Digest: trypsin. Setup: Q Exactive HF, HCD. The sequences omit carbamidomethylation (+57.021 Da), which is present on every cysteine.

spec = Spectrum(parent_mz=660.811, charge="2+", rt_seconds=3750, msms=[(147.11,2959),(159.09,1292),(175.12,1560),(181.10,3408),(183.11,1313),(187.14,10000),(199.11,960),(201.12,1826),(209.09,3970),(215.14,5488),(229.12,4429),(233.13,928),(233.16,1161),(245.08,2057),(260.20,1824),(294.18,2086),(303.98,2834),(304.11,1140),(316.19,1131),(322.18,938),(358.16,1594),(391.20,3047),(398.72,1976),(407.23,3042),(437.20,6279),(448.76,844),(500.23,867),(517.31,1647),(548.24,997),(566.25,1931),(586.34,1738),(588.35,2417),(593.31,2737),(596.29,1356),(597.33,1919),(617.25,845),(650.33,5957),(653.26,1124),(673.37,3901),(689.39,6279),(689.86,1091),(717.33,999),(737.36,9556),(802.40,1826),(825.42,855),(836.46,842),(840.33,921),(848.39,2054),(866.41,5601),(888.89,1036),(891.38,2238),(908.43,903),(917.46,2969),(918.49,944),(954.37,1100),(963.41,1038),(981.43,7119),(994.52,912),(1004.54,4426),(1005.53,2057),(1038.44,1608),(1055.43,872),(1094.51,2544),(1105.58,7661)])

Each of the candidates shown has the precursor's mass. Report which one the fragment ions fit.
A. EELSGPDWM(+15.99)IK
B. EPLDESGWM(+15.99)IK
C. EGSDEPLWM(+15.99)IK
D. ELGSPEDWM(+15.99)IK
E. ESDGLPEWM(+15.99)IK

Choose B, EPLDESGWM(+15.99)IK. Matching the b and y ions to the spectrum gives 5 for A, 10 for B, 5 for C, 5 for D and 5 for E.

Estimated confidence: very high
Ion assignments: y1 at 147.11, y2 at 260.20, y3 at 407.23, y4 at 593.31, y5 at 650.33, y6 at 737.36, y7 at 866.41, y8 at 981.43, y9 at 1094.51, y10++ at 596.29, y5-CH4SO at 586.34, y6-CH4SO at 673.37, y7-H2O at 848.39, y8-H2O at 963.41, b2-H2O at 209.09, b3-H2O at 322.18, b4-H2O at 437.20, b5-H2O at 566.25, a2 at 199.11, int(LDE) at 358.16, immonium W at 159.09